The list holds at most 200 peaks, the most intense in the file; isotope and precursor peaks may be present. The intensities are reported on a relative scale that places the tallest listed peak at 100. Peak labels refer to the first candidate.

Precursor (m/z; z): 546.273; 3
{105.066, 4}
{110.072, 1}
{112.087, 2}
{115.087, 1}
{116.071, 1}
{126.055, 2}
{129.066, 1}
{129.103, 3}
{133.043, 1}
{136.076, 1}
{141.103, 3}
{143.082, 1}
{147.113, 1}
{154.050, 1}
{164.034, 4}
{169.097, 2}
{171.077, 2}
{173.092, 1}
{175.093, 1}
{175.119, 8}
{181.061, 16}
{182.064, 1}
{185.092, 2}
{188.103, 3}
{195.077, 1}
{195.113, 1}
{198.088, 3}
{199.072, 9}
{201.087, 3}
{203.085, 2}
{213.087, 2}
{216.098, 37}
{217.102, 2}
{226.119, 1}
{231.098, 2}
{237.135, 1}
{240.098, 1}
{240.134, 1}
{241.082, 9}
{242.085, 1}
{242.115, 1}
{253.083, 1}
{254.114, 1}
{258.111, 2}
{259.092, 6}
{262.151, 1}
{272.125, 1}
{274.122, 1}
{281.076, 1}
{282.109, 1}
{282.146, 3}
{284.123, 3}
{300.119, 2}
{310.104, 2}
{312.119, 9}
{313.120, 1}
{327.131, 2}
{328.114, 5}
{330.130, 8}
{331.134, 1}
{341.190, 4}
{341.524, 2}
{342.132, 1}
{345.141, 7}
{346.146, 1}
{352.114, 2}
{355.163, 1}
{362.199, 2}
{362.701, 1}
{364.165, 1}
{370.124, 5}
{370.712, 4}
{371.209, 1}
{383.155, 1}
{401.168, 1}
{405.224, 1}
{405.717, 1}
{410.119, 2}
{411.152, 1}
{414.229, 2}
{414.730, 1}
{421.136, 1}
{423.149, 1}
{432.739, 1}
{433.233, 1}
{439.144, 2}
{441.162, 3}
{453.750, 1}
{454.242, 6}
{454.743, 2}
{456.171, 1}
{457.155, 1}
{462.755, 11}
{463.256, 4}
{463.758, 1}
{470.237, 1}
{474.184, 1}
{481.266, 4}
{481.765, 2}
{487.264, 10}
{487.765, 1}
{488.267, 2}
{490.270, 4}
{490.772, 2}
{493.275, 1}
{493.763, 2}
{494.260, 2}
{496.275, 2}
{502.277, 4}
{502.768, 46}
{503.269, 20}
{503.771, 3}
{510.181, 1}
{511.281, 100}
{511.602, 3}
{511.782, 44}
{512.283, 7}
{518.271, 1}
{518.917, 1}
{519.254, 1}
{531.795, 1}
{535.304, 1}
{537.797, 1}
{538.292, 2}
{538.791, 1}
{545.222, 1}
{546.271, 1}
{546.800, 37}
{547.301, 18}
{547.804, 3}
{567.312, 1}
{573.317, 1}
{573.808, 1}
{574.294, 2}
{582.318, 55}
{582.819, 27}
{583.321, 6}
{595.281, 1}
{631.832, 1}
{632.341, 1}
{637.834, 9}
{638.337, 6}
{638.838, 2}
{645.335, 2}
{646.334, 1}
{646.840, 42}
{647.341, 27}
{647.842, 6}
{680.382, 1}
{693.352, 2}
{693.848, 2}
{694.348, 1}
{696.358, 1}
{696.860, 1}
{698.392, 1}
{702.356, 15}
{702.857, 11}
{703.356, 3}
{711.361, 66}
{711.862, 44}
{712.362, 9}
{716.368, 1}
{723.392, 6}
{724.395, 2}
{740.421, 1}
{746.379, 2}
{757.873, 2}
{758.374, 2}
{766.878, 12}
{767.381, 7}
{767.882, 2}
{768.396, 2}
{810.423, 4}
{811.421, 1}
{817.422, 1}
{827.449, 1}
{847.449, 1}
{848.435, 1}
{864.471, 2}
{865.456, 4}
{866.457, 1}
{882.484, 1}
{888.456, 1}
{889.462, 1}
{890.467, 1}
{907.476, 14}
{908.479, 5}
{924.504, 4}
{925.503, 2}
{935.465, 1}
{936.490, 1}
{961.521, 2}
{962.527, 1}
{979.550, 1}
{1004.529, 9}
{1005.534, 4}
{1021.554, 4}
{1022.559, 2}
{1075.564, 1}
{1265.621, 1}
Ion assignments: y1 175.119, y2 262.151, y4 487.264, y6 740.421, y6++ 370.712, y7 827.449, y7++ 414.229, y8 924.504, y8++ 462.755, y9 1021.554, y9++ 511.281, y11++ 582.318, y12++ 646.840, y13++ 711.361, b2 216.098, b3 345.141, b4 474.184, y4-NH3 470.237, y6-NH3 723.392, y6-NH3++ 362.199, y7-NH3 810.423, y7-H2O++ 405.224, y7-NH3++ 405.717, y8-NH3 907.476, y8-H2O++ 453.750, y8-NH3++ 454.242, y9-NH3 1004.529, y9-H2O++ 502.277, y9-NH3++ 502.768, y10-NH3 1075.564, y10-H2O++ 537.797, y10-NH3++ 538.292, y11-H2O++ 573.317, y11-NH3++ 573.808, y12-H2O++ 637.834, y13-H2O++ 702.356, y14-NH3++ 766.878, b2-H2O 198.088, b2-NH3 199.072, b3-H2O 327.131, b3-NH3 328.114, b4-H2O 456.171, b4-NH3 457.155, a2 188.103, precursor+++ 546.271, int. AA-CO 115.087, int. AP-CO 141.103, int. AA 143.082, int. AP 169.097, int. EA-CO 173.092, int. PS 185.092, int. PP 195.113, int. EA 201.087, int. PQ 226.119, int. EE-CO 231.098, int. QE-H2O 240.098, int. AAP 240.134, int. EE-H2O 241.082, int. EAA-H2O 254.114, int. QE 258.111, int. EE 259.092, int. EAA 272.125, int. PPS 282.146, int. EEA-H2O 312.119, int. EEA 330.130, int. EEAA 401.168, Imm-R-NH3 112.087, b2 iso1 217.102, int. EE-H2O iso1 242.085, int. EEA-H2O iso1 313.120, int. EEA iso1 331.134, b3 iso1 346.146, y6-NH3++ iso1 362.701, y7++ iso1 414.730, y8-NH3++ iso1 454.743, y8++ iso1 463.256, y8++ iso2 463.758, y4 iso1 488.267, y9-NH3++ iso1 503.269, y9-NH3++ iso2 503.771, y9++ iso1 511.782, y9++ iso2 512.283, y10-NH3++ iso1 538.791, y11++ iso1 582.819, y11++ iso2 583.321, y12-H2O++ iso1 638.337, y12-H2O++ iso2 638.838, y12++ iso1 647.341, y12++ iso2 647.842, y13-H2O++ iso1 702.857, y13-H2O++ iso2 703.356, y13++ iso1 711.862, y13++ iso2 712.362, y6-NH3 iso1 724.395, y14-NH3++ iso1 767.381, y14-NH3++ iso2 767.882, y7-NH3 iso1 811.421, y8-NH3 iso1 908.479, y8 iso1 925.503, y9-NH3 iso1 1005.534, y9 iso1 1022.559
Leading candidate: SQEEAAPPSPRPQSR - 99%
Elemental formula: C67H109N23O25
Calculated mass: 1635.7965 Da
Share of listed intensity explained: 79%
Bonds covered: 10 of 14
Observed mass: 1635.797 Da
Residues the ladder does not order: S1-Q2, P10-R11, P12-Q13

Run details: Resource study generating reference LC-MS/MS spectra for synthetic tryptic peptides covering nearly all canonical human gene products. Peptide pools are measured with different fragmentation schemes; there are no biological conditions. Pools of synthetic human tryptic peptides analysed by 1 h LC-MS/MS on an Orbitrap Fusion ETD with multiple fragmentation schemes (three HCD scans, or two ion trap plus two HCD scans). The sample: run type: standard. Fragmented by HCD. Material: synthetic peptides.